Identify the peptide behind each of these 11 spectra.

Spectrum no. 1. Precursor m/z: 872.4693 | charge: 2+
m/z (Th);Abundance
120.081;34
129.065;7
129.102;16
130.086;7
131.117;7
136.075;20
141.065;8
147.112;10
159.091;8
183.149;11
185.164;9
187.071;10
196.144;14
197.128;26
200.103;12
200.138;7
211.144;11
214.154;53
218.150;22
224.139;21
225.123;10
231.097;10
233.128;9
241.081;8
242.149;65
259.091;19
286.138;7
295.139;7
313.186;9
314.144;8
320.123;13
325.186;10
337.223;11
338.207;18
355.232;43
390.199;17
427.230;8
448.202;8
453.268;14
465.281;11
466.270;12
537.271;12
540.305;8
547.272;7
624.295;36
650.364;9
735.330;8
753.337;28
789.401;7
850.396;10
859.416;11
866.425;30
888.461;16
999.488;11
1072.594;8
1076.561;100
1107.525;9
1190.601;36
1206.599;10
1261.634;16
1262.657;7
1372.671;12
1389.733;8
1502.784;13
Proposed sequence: QLLQADPILESFGNAK
Certainty: 0.90
Modifications: none; Formula: C78H126N20O25; Matched intensity: 43%; Residues the ladder does not order: Q1-L2, D6-N14
Fragment matches: 147.112 -> y1 | 218.150 -> y2 | 1190.601 -> y11 | 1261.634 -> y12 | 1502.784 -> y14 | 242.149 -> b2 | 355.232 -> b3 | 129.102 -> y1-H2O | 130.086 -> y1-NH3 | 200.138 -> y2-H2O | 735.330 -> y7-NH3 | 1372.671 -> y13-NH3 | 224.139 -> b2-H2O | 225.123 -> b2-NH3 | 337.223 -> b3-H2O | 338.207 -> b3-NH3 | 465.281 -> b4-H2O | 214.154 -> a2 | 313.186 -> int(LQA) | 453.268 -> int(PILE) | 540.305 -> int(PILES) | 120.081 -> immonium F

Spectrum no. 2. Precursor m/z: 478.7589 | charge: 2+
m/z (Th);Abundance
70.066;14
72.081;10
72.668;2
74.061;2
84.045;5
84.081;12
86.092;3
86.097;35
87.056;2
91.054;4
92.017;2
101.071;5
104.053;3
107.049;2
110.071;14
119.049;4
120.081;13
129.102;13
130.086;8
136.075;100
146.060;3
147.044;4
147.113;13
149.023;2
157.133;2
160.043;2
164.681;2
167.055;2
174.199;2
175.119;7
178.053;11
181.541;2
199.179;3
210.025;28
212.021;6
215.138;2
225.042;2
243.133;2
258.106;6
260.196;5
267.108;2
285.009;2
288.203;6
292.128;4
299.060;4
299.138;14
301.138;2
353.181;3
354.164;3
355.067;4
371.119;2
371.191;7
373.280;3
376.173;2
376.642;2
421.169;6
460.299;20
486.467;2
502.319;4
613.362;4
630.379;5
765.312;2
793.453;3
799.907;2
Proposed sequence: YYQELLK
Certainty: 0.99
Modifications: none; Formula: C46H69N9O13; Matched intensity: 54%; Residues the ladder does not order: none
Fragment matches: 147.113 -> y1 | 260.196 -> y2 | 373.280 -> y3 | 502.319 -> y4 | 630.379 -> y5 | 129.102 -> y1-H2O | 130.086 -> y1-NH3 | 299.138 -> a2 | 215.138 -> int(EL-CO) | 243.133 -> int(EL) | 258.106 -> int(QE) | 292.128 -> int(YQ) | 353.181 -> int(QEL-H2O) | 371.191 -> int(QEL) | 421.169 -> int(YQE) | 84.045 -> immonium E-H2O | 84.081 -> immonium K-NH3 | 86.097 -> immonium L/I | 101.071 -> immonium Q | 136.075 -> immonium Y

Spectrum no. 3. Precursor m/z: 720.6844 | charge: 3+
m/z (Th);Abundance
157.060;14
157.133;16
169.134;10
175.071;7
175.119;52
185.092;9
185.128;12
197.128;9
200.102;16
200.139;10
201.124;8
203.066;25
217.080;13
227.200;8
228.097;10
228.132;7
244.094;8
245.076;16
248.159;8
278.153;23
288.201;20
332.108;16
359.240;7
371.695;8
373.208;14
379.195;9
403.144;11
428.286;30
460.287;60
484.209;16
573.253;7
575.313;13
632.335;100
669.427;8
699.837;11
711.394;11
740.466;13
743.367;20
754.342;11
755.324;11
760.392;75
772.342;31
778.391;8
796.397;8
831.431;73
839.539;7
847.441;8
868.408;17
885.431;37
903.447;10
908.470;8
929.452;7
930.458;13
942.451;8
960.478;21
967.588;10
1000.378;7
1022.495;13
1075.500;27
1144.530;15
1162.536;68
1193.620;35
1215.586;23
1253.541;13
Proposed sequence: IAQNESELISDEAQGDTALR
Certainty: 0.99
Modifications: none; Formula: C88H146N26O37; Matched intensity: 67%; Residues the ladder does not order: I1-A2, Q3-E7
Fragment matches: 175.119 -> y1 | 288.201 -> y2 | 359.240 -> y3 | 460.287 -> y4 | 575.313 -> y5 | 632.335 -> y6 | 760.392 -> y7 | 831.431 -> y8 | 960.478 -> y9 | 1075.500 -> y10 | 1162.536 -> y11 | 185.128 -> b2 | 772.342 -> b7 | 885.431 -> b8 | 743.367 -> y7-NH3 | 371.695 -> y7-H2O++ | 1144.530 -> y11-H2O | 573.253 -> y11-NH3++ | 754.342 -> b7-H2O | 755.324 -> b7-NH3 | 868.408 -> b8-NH3 | 157.133 -> a2 | 175.071 -> int(SD-CO) | 200.102 -> int(AQ) | 201.124 -> int(IS) | 203.066 -> int(SD) | 217.080 -> int(ES) | 244.094 -> int(NE) | 245.076 -> int(DE) | 332.108 -> int(SDE) | 403.144 -> int(SDEA)

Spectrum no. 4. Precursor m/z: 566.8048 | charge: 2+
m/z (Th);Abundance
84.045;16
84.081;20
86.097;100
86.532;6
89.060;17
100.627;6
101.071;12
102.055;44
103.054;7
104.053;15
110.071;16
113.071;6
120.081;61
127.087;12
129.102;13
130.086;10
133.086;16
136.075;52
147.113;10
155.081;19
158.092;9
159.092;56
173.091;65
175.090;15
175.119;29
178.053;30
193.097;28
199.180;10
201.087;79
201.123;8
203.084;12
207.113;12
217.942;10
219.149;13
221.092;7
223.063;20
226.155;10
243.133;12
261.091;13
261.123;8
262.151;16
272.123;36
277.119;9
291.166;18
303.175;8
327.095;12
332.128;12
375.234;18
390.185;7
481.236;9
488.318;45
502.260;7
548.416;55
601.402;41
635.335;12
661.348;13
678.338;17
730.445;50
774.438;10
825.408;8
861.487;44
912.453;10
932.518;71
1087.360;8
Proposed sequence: AEAMEILLSR
Certainty: 0.99
Modifications: none; Formula: C48H85N13O16S; Matched intensity: 52%; Residues the ladder does not order: A1-E2
Fragment matches: 175.119 -> y1 | 262.151 -> y2 | 375.234 -> y3 | 488.318 -> y4 | 601.402 -> y5 | 730.445 -> y6 | 861.487 -> y7 | 932.518 -> y8 | 201.087 -> b2 | 272.123 -> b3 | 158.092 -> y1-NH3 | 173.091 -> a2 | 175.090 -> int(AM-CO) | 201.123 -> int(LS) | 203.084 -> int(AM) | 243.133 -> int(EI) | 261.091 -> int(ME) | 332.128 -> int(EAM) | 84.045 -> immonium E-H2O | 86.097 -> immonium L/I | 102.055 -> immonium E | 104.053 -> immonium M

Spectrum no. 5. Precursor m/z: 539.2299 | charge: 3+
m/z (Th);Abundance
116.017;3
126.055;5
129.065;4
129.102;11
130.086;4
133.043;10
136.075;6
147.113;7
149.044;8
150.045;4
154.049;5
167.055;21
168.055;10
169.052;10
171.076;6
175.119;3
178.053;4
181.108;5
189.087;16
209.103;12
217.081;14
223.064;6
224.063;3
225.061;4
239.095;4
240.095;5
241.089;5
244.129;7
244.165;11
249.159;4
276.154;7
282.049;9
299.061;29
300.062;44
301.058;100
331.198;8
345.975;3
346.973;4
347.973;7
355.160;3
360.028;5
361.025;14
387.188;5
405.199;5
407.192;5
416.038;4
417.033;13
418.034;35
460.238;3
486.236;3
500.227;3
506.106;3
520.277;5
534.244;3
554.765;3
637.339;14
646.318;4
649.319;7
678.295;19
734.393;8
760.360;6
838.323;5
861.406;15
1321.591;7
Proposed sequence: KDYLEEC[Carbamidomethyl]GSEEEK
Certainty: 0.90
Modifications: carbamidomethylation on C7; Formula: C66H102N16O29S; Matched intensity: 17%; Residues the ladder does not order: K1-D2, G8-S9
Fragment matches: 147.113 -> y1 | 276.154 -> y2 | 405.199 -> y3 | 534.244 -> y4 | 678.295 -> y6 | 838.323 -> y7 | 244.129 -> b2 | 407.192 -> b3 | 520.277 -> b4 | 649.319 -> b5 | 129.102 -> y1-H2O | 130.086 -> y1-NH3 | 387.188 -> y3-H2O | 133.043 -> immonium C(cam) | 136.075 -> immonium Y

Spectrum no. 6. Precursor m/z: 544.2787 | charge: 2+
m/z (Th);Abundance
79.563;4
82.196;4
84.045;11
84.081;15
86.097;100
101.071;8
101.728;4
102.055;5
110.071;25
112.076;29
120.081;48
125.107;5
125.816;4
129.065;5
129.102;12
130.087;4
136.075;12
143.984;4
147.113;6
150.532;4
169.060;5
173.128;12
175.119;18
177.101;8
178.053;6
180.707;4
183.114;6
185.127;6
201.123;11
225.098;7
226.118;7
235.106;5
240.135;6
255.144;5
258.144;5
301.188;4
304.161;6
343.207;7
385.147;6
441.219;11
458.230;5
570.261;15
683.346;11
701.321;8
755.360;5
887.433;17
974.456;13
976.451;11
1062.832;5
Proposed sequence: LSGFLEHER
Certainty: 0.99
Modifications: none; Formula: C48H74N14O15; Matched intensity: 57%; Residues the ladder does not order: L1-S2
Fragment matches: 175.119 -> y1 | 304.161 -> y2 | 441.219 -> y3 | 570.261 -> y4 | 683.346 -> y5 | 887.433 -> y7 | 201.123 -> b2 | 258.144 -> b3 | 183.114 -> b2-H2O | 240.135 -> b3-H2O | 173.128 -> a2 | 84.045 -> immonium E-H2O | 86.097 -> immonium L/I | 102.055 -> immonium E | 110.071 -> immonium H | 120.081 -> immonium F

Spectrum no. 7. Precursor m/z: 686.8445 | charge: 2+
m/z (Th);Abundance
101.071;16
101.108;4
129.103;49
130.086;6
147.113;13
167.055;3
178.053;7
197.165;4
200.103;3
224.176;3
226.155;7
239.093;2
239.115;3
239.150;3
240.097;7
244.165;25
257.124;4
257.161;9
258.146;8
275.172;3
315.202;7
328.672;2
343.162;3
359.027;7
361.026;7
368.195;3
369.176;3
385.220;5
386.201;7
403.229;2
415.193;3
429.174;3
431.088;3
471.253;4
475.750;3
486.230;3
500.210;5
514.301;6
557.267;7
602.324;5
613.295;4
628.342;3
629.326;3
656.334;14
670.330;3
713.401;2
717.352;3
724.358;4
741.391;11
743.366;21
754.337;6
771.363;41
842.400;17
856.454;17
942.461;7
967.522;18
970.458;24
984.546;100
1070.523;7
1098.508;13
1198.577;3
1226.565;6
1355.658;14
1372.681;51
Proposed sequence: REEAAVDAQQQK
Certainty: 0.99
Modifications: none; Formula: C55H93N19O22; Matched intensity: 54%; Residues the ladder does not order: R1-E3
Fragment matches: 147.113 -> y1 | 275.172 -> y2 | 403.229 -> y3 | 602.324 -> y5 | 717.352 -> y6 | 415.193 -> b3 | 486.230 -> b4 | 557.267 -> b5 | 656.334 -> b6 | 328.672 -> b6++ | 771.363 -> b7 | 842.400 -> b8 | 970.458 -> b9 | 1098.508 -> b10 | 1226.565 -> b11 | 129.103 -> y1-H2O | 130.086 -> y1-NH3 | 257.161 -> y2-H2O | 258.146 -> y2-NH3 | 385.220 -> y3-H2O | 386.201 -> y3-NH3 | 1198.577 -> y11-H2O | 754.337 -> b7-NH3 | 628.342 -> a6 | 743.366 -> a7 | 942.461 -> a9 | 1070.523 -> a10 | 1372.681 -> parent | 101.071 -> immonium Q | 101.108 -> immonium K

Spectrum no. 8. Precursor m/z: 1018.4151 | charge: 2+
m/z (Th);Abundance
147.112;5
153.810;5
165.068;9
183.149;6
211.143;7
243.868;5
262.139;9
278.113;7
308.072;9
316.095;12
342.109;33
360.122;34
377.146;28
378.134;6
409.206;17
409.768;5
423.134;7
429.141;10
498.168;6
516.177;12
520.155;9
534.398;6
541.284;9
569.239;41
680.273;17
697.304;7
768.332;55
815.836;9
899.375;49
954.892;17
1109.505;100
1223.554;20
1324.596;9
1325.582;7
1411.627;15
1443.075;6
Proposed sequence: ETM[Oxidation]C[Carbamidomethyl]SSTNPIMAQC[Carbamidomethyl]FDK
Certainty: 0.99
Modifications: oxidation on M3, carbamidomethylation on C4 and carbamidomethylation on C14; Formula: C81H130N22O31S4; Matched intensity: 70%; Residues the ladder does not order: E1-M3, C4-S5, P9-I10
Fragment matches: 147.112 -> y1 | 262.139 -> y2 | 409.206 -> y3 | 569.239 -> y4 | 697.304 -> y5 | 768.332 -> y6 | 899.375 -> y7 | 1109.505 -> y9 | 1223.554 -> y10 | 1324.596 -> y11 | 1411.627 -> y12 | 378.134 -> b3 | 680.273 -> y5-NH3 | 360.122 -> b3-H2O | 520.155 -> b4-H2O | 183.149 -> int(PI-CO) | 211.143 -> int(PI) | 308.072 -> int(M[Oxidation]C[Carbamidomethyl]) | 423.134 -> int(C[Carbamidomethyl]FD)

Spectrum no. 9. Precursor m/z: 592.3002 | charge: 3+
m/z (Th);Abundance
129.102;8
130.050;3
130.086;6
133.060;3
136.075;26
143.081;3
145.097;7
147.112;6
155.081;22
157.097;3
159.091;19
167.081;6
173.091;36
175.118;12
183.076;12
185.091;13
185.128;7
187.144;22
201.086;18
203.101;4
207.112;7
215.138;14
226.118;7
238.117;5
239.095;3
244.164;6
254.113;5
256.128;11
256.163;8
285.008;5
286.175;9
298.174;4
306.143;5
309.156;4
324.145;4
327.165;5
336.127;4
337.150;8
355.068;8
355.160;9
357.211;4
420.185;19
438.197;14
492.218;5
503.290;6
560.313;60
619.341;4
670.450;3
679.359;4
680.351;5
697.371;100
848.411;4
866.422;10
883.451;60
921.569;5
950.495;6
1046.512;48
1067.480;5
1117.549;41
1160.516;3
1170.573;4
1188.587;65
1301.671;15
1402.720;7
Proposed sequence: EAATTIAAYWHGTARR
Certainty: 0.90
Modifications: none; Formula: C78H119N25O23; Matched intensity: 76%; Residues the ladder does not order: E1-A2, A3-T4, T13-R15
Fragment matches: 175.118 -> y1 | 503.290 -> y4 | 560.313 -> y5 | 697.371 -> y6 | 883.451 -> y7 | 1046.512 -> y8 | 1117.549 -> y9 | 1188.587 -> y10 | 1301.671 -> y11 | 1402.720 -> y12 | 201.086 -> b2 | 679.359 -> y6-H2O | 680.351 -> y6-NH3 | 866.422 -> y7-NH3 | 1170.573 -> y10-H2O | 183.076 -> b2-H2O | 254.113 -> b3-H2O | 355.160 -> b4-H2O | 173.091 -> a2 | 143.081 -> int(AA) | 185.091 -> int(TT-H2O) | 185.128 -> int(IA) | 187.144 -> int(TI-CO) | 203.101 -> int(TT) | 215.138 -> int(TI) | 256.163 -> int(IAA) | 286.175 -> int(TIA) | 306.143 -> int(AAY) | 357.211 -> int(TIAA) | 492.218 -> int(AAYW) | 136.075 -> immonium Y | 159.091 -> immonium W

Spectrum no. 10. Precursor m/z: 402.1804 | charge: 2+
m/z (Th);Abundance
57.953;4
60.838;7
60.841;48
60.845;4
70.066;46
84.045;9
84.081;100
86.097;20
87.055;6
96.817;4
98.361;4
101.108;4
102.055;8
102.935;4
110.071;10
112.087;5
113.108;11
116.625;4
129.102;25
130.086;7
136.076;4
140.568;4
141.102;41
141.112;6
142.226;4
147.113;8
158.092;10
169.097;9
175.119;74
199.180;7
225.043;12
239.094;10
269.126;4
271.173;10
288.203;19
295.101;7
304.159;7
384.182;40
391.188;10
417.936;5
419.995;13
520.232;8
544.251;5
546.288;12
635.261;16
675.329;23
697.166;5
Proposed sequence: APEDSER
Certainty: 0.90
Modifications: none; Formula: C31H50N10O15; Matched intensity: 33%; Residues the ladder does not order: A1-P2, E3-D4
Fragment matches: 175.119 -> y1 | 304.159 -> y2 | 391.188 -> y3 | 635.261 -> y5 | 169.097 -> b2 | 158.092 -> y1-NH3 | 141.102 -> a2 | 70.066 -> immonium P | 84.045 -> immonium E-H2O | 102.055 -> immonium E | 112.087 -> immonium R-NH3

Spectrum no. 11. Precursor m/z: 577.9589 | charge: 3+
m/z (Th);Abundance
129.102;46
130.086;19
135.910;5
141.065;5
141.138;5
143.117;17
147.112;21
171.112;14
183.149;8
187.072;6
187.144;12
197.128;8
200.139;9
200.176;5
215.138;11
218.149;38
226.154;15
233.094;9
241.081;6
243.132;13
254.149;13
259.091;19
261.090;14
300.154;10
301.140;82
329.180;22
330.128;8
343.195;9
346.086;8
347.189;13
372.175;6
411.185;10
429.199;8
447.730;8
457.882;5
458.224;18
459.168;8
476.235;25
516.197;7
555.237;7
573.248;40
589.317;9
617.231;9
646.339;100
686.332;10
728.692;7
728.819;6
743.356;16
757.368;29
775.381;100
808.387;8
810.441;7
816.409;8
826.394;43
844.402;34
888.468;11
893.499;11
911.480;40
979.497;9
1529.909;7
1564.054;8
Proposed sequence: KVDDDLGTIEGLEEAK
Certainty: 0.99
Modifications: none; Formula: C73H122N18O30; Matched intensity: 72%; Residues the ladder does not order: K1-D3
Fragment matches: 147.112 -> y1 | 218.149 -> y2 | 347.189 -> y3 | 476.235 -> y4 | 589.317 -> y5 | 646.339 -> y6 | 775.381 -> y7 | 888.468 -> y8 | 343.195 -> b3 | 458.224 -> b4 | 573.248 -> b5 | 686.332 -> b6 | 743.356 -> b7 | 844.402 -> b8 | 129.102 -> y1-H2O | 130.086 -> y1-NH3 | 200.139 -> y2-H2O | 329.180 -> y3-H2O | 757.368 -> y7-H2O | 555.237 -> b5-H2O | 826.394 -> b8-H2O | 200.176 -> a2 | 816.409 -> a8 | 143.117 -> int(LG-CO) | 171.112 -> int(LG) | 187.072 -> int(EG) | 187.144 -> int(TI-CO) | 197.128 -> int(TI-H2O) | 215.138 -> int(TI) | 241.081 -> int(EE-H2O) | 243.132 -> int(IE) | 259.091 -> int(EE) | 300.154 -> int(IEG) | 330.128 -> int(VDD) | 346.086 -> int(DDD) | 372.175 -> int(LEE) | 429.199 -> int(EGLE) | 459.168 -> int(DDDL)

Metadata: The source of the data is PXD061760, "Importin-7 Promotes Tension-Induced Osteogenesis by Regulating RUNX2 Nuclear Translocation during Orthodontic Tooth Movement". Organism(s): Rattus norvegicus. Peptides were generated by digestion with trypsin. Instrument = Q Exactive. These are deconvoluted peaks, so an ion of higher charge, the precursor included, can appear at its 1+ m/z.